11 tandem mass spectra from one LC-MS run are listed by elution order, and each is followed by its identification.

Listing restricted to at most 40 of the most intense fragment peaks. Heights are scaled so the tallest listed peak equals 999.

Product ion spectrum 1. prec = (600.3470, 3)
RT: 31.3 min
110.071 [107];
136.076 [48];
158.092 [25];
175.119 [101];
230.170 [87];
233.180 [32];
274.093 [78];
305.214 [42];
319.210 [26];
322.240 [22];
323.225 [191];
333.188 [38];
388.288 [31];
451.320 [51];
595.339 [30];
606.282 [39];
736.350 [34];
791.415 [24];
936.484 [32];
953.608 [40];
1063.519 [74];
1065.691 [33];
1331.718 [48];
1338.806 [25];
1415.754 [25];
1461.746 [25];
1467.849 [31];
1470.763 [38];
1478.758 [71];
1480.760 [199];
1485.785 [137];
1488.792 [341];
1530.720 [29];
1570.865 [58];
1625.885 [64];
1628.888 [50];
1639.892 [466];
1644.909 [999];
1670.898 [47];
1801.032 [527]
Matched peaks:
- 175.119: y1
- 333.188: y3
- 606.282: y6
- 1065.691: b4
- 158.092: y1-NH3
- 305.214: cleaved tag
Sequence: (+304.21)-K(+304.21)SQLQGSESAR (probable)
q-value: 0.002; Order not fixed by the main ion series: K1-L4, G6-E8, S9-A10

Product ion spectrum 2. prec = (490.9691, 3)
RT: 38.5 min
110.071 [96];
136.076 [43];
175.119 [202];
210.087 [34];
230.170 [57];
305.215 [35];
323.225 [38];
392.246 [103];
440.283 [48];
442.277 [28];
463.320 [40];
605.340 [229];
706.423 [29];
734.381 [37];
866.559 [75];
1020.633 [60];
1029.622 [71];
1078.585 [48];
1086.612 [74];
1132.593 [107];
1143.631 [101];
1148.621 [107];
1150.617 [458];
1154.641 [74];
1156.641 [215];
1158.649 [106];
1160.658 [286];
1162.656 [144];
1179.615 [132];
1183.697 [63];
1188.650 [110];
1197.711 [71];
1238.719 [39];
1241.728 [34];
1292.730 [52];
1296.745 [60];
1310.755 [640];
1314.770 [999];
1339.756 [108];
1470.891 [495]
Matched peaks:
- 175.119: y1
- 605.340: y5
- 734.381: y6
- 866.559: b2
- 1020.633: b4
- 1183.697: b5
- 1470.891: p
- 136.076: immonium Y
- 305.215: cleaved tag
Sequence: (+304.21)-K(+304.21)EPGYIR (probable)
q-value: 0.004; Order not fixed by the main ion series: P3-G4

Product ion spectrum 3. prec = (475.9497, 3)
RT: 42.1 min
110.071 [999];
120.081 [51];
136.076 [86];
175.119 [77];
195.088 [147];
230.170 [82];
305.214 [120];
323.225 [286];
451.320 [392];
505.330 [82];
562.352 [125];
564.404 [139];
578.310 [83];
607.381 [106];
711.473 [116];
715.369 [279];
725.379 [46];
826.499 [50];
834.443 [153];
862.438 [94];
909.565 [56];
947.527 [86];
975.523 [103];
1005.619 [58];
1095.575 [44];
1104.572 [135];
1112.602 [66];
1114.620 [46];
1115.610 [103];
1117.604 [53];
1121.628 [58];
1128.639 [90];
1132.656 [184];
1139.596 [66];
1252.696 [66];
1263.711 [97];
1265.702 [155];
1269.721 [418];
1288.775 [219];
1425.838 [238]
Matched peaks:
- 451.320: y1
- 564.404: y2
- 711.473: y3
- 826.499: y4
- 715.369: b4
- 862.438: b5
- 975.523: b6
- 834.443: a5
- 947.527: a6
- 1425.838: p
- 110.071: immonium H
- 120.081: immonium F
- 305.214: cleaved tag
Sequence: (+304.21)-HGTDFLK(+304.21) (probable)
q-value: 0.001; Order not fixed by the main ion series: H1-T3

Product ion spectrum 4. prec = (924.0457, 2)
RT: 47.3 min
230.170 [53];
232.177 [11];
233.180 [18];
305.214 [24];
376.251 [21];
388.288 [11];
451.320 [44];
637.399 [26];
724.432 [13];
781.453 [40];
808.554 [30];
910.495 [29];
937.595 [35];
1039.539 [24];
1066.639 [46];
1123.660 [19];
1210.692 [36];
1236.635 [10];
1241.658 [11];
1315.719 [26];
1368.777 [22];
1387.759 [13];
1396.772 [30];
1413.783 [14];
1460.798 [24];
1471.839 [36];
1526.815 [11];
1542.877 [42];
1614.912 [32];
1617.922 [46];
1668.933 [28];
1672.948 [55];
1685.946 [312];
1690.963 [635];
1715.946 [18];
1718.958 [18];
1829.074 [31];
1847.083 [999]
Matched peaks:
- 451.320: y1
- 637.399: y2
- 724.432: y3
- 781.453: y4
- 910.495: y5
- 1039.539: y6
- 1471.839: y7
- 376.251: b1
- 808.554: b2
- 937.595: b3
- 1066.639: b4
- 1123.660: b5
- 1210.692: b6
- 1396.772: b7
- 1368.777: a7
- 1847.083: p
- 305.214: cleaved tag
Sequence: (+304.21)-AK(+304.21)EEGSWK(+304.21) (probable)
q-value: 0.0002; Order not fixed by the main ion series: none

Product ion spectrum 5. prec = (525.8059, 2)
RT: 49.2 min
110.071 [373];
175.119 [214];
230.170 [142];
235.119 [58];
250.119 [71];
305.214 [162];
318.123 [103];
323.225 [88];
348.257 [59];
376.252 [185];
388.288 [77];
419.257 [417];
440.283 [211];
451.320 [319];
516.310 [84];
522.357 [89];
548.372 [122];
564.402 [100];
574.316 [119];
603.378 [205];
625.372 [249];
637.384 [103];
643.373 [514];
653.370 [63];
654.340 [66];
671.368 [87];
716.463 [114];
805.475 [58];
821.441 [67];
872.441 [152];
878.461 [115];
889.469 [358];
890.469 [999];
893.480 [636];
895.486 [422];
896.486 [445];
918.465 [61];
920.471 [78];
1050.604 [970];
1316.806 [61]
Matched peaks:
- 175.119: y1
- 376.252: b1
- 603.378: b4
- 716.463: b5
- 318.123: y2-NH3
- 348.257: a1
- 1050.604: p
- 305.214: cleaved tag
Sequence: (+304.21)-AGLGLC(+57.02)R (probable)
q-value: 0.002; Order not fixed by the main ion series: G2-G4

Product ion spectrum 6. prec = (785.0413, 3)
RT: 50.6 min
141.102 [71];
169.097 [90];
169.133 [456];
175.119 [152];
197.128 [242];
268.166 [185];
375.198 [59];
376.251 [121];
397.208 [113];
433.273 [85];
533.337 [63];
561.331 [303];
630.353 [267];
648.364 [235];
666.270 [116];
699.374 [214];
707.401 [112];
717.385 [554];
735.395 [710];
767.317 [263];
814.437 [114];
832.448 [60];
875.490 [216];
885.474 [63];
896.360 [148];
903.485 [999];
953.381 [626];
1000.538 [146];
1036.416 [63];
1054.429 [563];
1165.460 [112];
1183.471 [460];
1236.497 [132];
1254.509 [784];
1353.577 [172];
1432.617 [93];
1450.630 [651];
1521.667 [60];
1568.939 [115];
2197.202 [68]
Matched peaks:
- 175.119: y1
- 375.198: y3
- 666.270: y5
- 767.317: y6
- 896.360: y7
- 953.381: y8
- 1054.429: y9
- 1183.471: y10
- 1254.509: y11
- 1353.577: y12
- 1450.630: y13
- 1521.667: y14
- 376.251: b1
- 433.273: b2
- 561.331: b3
- 648.364: b4
- 735.395: b5
- 832.448: b6
- 903.485: b7
- 1000.538: b8
- 1036.416: y9-H2O
- 1165.460: y10-H2O
- 1236.497: y11-H2O
- 1432.617: y13-H2O
- 630.353: b4-H2O
- 717.385: b5-H2O
- 814.437: b6-H2O
- 885.474: b7-H2O
- 533.337: a3
- 707.401: a5
- 875.490: a7
- 141.102: PA-CO internal
- 169.097: PA internal
- 169.133: PV-CO internal
- 197.128: PV internal
- 268.166: APV internal
- 397.208: PVAE internal
Sequence: (+304.21)-AGQSSPAPVAETGETC(+57.02)MAER (confident)
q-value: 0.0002; Order not fixed by the main ion series: C16-M17, A18-E19

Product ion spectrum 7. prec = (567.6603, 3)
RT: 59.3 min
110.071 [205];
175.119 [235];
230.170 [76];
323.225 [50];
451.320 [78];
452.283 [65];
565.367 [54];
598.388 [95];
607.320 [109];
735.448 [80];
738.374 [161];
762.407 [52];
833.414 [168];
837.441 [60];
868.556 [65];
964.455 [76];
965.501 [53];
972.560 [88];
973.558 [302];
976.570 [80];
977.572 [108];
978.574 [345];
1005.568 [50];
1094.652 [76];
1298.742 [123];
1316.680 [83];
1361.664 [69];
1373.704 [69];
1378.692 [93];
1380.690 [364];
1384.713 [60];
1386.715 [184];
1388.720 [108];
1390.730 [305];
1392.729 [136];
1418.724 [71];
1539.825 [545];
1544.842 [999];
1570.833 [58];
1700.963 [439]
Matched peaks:
- 175.119: y1
- 607.320: y5
- 833.414: y7
- 964.455: y8
- 868.556: b2
- 1094.652: b4
- 1298.742: b6
- 1700.963: p
Sequence: (+304.21)-K(+304.21)MPEFGVER (probable)
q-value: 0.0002; Order not fixed by the main ion series: P3-E4, F5-G6, V7-E8
Apparently also in the isolation window: (+304.21)-FGNDVQHFK(+304.21)/3 at m/z 567.32, with y1 451.320, y2 598.388, y3 735.448, b4 738.374, b5 837.441, b6 965.501

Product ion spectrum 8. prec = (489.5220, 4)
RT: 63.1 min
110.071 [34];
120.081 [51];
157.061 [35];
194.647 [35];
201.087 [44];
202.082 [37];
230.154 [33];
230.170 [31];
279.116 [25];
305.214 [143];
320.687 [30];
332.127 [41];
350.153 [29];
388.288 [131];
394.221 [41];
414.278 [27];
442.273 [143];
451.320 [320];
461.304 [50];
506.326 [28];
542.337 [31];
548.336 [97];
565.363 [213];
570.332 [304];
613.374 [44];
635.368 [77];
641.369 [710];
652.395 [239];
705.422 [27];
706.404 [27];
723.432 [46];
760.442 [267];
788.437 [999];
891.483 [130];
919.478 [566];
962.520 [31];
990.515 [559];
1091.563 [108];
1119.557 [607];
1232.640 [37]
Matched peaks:
- 451.320: y1
- 565.363: y2
- 652.395: y3
- 723.432: y4
- 442.273: b1
- 570.332: b2
- 641.369: b3
- 788.437: b4
- 919.478: b5
- 990.515: b6
- 1119.557: b7
- 1232.640: b8
- 548.336: y2-NH3
- 635.368: y3-NH3
- 705.422: y4-H2O
- 706.404: y4-NH3
- 414.278: a1
- 542.337: a2
- 613.374: a3
- 760.442: a4
- 891.483: a5
- 962.520: a6
- 1091.563: a7
- 201.087: AE internal
- 202.082: SN internal
- 279.116: FM internal
- 332.127: MAE internal
- 350.153: AFM internal
- 110.071: immonium H
- 120.081: immonium F
- 305.214: cleaved tag
Sequence: (+304.21)-HQAFMAELASNK(+304.21) (confident)
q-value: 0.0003; Order not fixed by the main ion series: none

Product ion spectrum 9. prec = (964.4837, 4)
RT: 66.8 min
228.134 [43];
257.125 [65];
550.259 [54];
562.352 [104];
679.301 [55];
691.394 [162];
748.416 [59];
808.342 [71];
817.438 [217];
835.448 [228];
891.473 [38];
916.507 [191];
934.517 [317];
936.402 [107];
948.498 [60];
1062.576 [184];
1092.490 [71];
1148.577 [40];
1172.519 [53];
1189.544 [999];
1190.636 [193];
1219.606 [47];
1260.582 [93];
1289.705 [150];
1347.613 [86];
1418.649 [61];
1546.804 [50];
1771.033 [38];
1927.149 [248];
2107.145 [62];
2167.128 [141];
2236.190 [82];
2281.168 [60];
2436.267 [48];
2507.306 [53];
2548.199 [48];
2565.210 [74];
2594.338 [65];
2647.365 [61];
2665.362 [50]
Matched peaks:
- 550.259: y5
- 679.301: y6
- 808.342: y7
- 936.402: y8
- 1092.490: y10
- 1189.544: y11
- 1260.582: y12
- 1347.613: y13
- 1418.649: y14
- 562.352: b3
- 691.394: b4
- 748.416: b5
- 835.448: b6
- 934.517: b7
- 1062.576: b8
- 1190.636: b9
- 1289.705: b10
- 1546.804: b12
- 1172.519: y11-NH3
- 2548.199: y21-H2O
- 817.438: b6-H2O
- 916.507: b7-H2O
- 228.134: VQ internal
- 257.125: QQ internal
Sequence: (+304.21)-GTVEGSVQQVQEEK(+304.21)EAEASAPGVQEESSSNR (confident)
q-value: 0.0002; Order not fixed by the main ion series: G1-V3, Q11-E12, E13-E17, G22-V23, S27-R31

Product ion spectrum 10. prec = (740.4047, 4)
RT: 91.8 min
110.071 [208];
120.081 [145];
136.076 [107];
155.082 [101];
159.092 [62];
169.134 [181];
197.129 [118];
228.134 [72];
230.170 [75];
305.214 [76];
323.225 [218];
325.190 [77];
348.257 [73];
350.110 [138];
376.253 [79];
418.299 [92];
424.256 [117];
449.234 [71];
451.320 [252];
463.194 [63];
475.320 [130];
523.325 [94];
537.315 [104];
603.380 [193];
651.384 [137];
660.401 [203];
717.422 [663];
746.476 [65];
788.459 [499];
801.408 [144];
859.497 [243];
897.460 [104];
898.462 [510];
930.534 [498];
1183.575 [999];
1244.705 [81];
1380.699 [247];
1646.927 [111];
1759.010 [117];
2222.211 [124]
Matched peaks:
- 897.460: y8
- 449.234: y8++
- 376.253: b1
- 475.320: b2
- 603.380: b3
- 660.401: b4
- 717.422: b5
- 788.459: b6
- 859.497: b7
- 930.534: b8
- 1759.010: b17-H2O
- 348.257: a1
- 228.134: VGA internal
- 424.256: VQPV internal
- 523.325: PVVGAV internal
- 305.214: cleaved tag
Sequence: (+304.21)-AVQGGAAAPVVGAVQPVPGMPPMTQAPR (probable)
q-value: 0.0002; Order not fixed by the main ion series: P9-M20, P21-R28

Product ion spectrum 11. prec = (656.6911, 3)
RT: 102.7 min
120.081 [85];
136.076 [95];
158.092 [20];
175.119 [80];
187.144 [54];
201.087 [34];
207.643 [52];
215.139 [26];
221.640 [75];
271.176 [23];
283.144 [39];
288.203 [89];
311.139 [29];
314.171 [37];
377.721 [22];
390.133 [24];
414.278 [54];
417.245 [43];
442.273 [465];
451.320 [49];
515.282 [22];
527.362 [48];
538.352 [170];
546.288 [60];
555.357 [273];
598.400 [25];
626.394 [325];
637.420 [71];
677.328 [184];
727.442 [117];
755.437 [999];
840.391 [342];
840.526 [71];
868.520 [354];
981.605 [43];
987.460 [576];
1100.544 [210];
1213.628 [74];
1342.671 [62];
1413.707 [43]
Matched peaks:
- 175.119: y1
- 288.203: y2
- 417.245: y3
- 546.288: y4
- 677.328: y5
- 840.391: y6
- 987.460: y7
- 1100.544: y8
- 1213.628: y9
- 1342.671: y10
- 1413.707: y11
- 442.273: b1
- 221.640: b1++
- 555.357: b2
- 626.394: b3
- 755.437: b4
- 868.520: b5
- 981.605: b6
- 158.092: y1-NH3
- 271.176: y2-NH3
- 414.278: a1
- 527.362: a2
- 598.400: a3
- 727.442: a4
- 840.526: a5
- 201.087: AE internal
- 283.144: FY-CO internal
- 311.139: FY internal
- 314.171: IAE internal
- 390.133: MEE internal
- 120.081: immonium F
- 136.076: immonium Y
Sequence: (+304.21)-HIAELIFYMEELR (confident)
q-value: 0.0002; Order not fixed by the main ion series: none

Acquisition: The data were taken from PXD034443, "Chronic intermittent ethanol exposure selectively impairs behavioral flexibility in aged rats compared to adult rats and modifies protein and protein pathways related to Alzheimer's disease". Source species: Rattus norvegicus. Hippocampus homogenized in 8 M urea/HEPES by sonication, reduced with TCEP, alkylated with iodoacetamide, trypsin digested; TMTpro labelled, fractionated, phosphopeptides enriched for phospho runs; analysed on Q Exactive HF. Sample conditions: material: hippocampus; time: young adult (8 weeks old at start); tmt mix: ethanol gavage and water gavage rats; fraction: 8. The protein sample was treated with trypsin for digestion. Instrument | Q Exactive HF.